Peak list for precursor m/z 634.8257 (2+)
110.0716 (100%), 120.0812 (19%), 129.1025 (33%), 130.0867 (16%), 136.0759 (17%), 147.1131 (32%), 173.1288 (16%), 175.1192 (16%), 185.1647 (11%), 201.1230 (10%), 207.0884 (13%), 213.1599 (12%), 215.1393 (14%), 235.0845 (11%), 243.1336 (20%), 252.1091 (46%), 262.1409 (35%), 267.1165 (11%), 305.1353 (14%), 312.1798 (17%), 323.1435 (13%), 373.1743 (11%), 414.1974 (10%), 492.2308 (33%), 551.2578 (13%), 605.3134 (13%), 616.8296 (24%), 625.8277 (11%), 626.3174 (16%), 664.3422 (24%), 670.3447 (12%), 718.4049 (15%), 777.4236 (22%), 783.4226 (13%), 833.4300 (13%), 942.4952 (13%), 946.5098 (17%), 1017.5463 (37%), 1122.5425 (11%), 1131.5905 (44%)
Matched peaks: 110.0716 [imm. H], 129.1025 [y(1)-H2O], 130.0867 [y(1)-NH3], 147.1131 [y(1)], 215.1393 [internal-IT], 235.0845 [b(2)-NH3], 252.1091 [b(2)], 262.1409 [y(2)], 305.1353 [b(3)-H2O], 323.1435 [b(3)], 373.1743 [y(3)-H2O], 414.1974 [internal-NALD], 492.2308 [y(4)], 551.2578 [b(5)], 605.3134 [y(5)], 625.8277 [precursor-H2O^2+], 626.3174 [precursor-NH3^2+], 664.3422 [b(6)], 718.4049 [y(6)], 777.4236 [b(7)], 833.4300 [y(7)], 946.5098 [y(8)], 1017.5463 [y(9)], 1122.5425 [b(10)], 1131.5905 [y(10)]
Peptide: HNALDLITEDK (99%)
Monoisotopic mass: 1267.6408 Da | Share of listed intensity explained: 73% | Backbone bonds with an ion: 9 of 10 | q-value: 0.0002 | Taxon: Vibrio cholerae

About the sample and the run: Source organism: Vibrio cholerae O1 biovar El Tor str. N16961. Recorded for this sample: strain: N16961; material: membrane fraction; fraction: gel band 10. Protease used: trypsin. Spectrometer: Orbitrap Fusion Lumos.